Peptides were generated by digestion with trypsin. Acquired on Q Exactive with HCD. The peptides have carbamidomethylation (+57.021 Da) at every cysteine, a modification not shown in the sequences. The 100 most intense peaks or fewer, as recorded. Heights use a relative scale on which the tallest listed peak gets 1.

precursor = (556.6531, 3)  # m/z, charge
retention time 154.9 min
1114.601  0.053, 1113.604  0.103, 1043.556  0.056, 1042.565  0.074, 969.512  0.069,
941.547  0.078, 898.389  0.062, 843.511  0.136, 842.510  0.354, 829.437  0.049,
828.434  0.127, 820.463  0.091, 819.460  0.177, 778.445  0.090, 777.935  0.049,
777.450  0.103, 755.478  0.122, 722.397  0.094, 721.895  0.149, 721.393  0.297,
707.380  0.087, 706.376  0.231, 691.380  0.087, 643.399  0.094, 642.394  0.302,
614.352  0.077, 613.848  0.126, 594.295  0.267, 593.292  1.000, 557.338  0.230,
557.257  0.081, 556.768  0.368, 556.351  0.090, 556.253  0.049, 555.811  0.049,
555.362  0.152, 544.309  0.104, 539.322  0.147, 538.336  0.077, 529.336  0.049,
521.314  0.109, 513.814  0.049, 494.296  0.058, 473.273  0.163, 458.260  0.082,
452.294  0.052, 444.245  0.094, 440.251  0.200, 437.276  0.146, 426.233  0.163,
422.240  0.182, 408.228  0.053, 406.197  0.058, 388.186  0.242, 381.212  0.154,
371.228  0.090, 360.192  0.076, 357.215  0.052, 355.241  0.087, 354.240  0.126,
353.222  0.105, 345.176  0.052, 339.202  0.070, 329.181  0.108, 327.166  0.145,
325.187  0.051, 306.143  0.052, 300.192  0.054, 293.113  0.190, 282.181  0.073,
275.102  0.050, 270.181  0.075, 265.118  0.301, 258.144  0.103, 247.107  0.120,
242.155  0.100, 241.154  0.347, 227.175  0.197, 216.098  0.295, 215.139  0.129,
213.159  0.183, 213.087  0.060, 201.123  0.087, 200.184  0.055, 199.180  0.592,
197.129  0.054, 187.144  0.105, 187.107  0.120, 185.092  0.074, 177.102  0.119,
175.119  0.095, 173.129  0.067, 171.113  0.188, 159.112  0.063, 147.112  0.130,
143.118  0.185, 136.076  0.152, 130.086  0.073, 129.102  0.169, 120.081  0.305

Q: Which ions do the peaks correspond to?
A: 199.180 = a2, 120.081 = imm(F), 721.393 = y13++, 227.175 = b2, 129.102 = y1-H2O, 473.273 = y4, 721.895 = y13++ isotope, 327.166 = internal PTQ, 147.112 = y1, 828.434 = y7, 613.848 = y11++, 329.181 = internal LSQ, 544.309 = y5, 1113.604 = y10, 258.144 = y2-NH3, 722.397 = y13++ 2nd isotope, 691.380 = y6, 614.352 = y11++ isotope, 1042.565 = y9, 130.086 = y1-NH3, 200.184 = a2 isotope, 1114.601 = y10 isotope, 777.935 = y14++, 829.437 = y7 isotope

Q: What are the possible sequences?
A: LLSQIATLHFAPTQK (prob. 99%)

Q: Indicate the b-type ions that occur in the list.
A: b2.

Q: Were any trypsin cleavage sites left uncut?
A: There are none.

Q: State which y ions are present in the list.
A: y1, y4, y5, y6, y7, y9, y10, y11, y13 and y14.